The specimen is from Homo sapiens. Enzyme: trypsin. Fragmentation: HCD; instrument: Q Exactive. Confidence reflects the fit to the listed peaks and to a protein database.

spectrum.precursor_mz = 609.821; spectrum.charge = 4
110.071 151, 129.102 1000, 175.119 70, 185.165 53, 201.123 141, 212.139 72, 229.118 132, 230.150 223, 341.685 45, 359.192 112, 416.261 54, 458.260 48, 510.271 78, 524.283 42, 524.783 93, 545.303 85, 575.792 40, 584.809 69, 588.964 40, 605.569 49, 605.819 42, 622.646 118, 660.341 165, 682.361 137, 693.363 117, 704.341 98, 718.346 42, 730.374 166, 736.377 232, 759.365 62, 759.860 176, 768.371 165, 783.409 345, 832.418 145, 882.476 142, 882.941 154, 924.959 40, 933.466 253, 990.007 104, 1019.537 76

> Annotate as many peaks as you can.
783.41 y6+; 933.47 y15++; 736.38 y18+++; 230.15 b2+; 759.86 y12-NH3++; 660.34 y16+++; 768.37 y12++; 882.94 y14++; 110.07 imm. H; 832.42 y13++; 882.48 y7+; 201.12 internal-VT; 682.36 y5+; 229.12 internal-EV; 622.65 y15+++; 693.36 y17+++; 359.19 b3+; 990.01 y16++; 704.34 y11++; 545.30 y4+; 510.27 y8++; 1019.54 y8+; 212.14 b2-H2O+; 175.12 y1+; 759.37 y12-H2O++; 416.26 y3+; 605.57 precursor-NH3++++; 458.26 b4+; 341.69 y5++; 605.82 precursor-NH3++++ isotope; 588.96 y14+++; 575.79 y9++; 924.96 y15-NH3++

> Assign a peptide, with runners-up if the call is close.
TKEVITTKQEQMHVTHEQIR
Estimated confidence: very high, 99%
Next best: none found

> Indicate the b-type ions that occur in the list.
b2, b3 and b4.

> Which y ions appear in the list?
y1, y3, y4, y5, y6, y7, y8, y9, y11, y12, y13, y14, y15, y16, y17 and y18.

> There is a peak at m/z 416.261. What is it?
The ion observed at m/z 416.261 is y3+. It represents the last 3 residues (QIR), charge 1+.